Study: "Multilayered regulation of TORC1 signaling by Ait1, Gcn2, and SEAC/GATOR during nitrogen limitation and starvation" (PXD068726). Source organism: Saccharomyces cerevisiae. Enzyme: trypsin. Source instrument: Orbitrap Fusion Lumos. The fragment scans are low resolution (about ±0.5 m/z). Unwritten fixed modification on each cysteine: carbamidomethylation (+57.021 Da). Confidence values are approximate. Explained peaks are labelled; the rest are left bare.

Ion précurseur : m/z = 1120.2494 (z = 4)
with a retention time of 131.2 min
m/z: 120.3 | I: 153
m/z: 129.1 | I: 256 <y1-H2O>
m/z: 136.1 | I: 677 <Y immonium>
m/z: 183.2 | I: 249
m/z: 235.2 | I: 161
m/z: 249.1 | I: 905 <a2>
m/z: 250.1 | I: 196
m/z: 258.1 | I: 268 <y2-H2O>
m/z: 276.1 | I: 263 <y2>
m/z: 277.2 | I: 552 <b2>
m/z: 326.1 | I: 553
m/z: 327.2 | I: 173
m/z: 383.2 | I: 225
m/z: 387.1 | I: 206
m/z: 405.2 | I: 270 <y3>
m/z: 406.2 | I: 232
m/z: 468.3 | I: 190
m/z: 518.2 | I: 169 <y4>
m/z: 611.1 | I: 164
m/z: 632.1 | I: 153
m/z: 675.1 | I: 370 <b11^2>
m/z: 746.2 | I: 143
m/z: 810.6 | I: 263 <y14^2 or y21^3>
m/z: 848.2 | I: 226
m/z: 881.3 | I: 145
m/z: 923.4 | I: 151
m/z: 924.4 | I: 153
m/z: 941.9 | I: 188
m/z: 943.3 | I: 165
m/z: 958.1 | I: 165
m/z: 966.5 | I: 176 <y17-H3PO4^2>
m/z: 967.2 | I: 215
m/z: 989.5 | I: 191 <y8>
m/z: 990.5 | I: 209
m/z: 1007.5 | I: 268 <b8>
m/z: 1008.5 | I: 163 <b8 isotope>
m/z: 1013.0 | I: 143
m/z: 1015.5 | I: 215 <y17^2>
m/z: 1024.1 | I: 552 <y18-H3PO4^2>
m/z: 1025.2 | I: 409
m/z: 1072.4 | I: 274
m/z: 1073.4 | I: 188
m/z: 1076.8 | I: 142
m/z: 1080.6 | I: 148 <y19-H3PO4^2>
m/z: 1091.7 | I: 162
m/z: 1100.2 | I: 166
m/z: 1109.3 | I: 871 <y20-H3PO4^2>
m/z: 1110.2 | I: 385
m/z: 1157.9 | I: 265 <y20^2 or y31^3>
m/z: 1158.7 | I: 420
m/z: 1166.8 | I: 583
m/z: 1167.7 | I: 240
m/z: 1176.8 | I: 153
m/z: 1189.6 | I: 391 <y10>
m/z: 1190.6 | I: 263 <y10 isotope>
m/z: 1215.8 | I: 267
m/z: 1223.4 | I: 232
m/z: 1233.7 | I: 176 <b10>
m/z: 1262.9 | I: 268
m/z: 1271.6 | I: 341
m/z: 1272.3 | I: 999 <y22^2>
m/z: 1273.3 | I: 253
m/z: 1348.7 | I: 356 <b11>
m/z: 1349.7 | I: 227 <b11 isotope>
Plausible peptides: {"YLEENDKDLLDFAGTNPLDGIDS[+79.9663]QDEGEDAERNSNIEEK": 0.95}
PTMs: phosphorylation on S23; Calculated monoisotopic mass: 4476.9242 Da; Mass error: +9.9 ppm; Share of listed intensity explained: 51%; Species: Saccharomyces cerevisiae; Precursor neutral mass: 4476.968 Da; Residues the ladder does not order: Y1-L2, E3-D8, F12-P17, L18-D22, S23-D29, A30-E31, R32-N35, E38-K39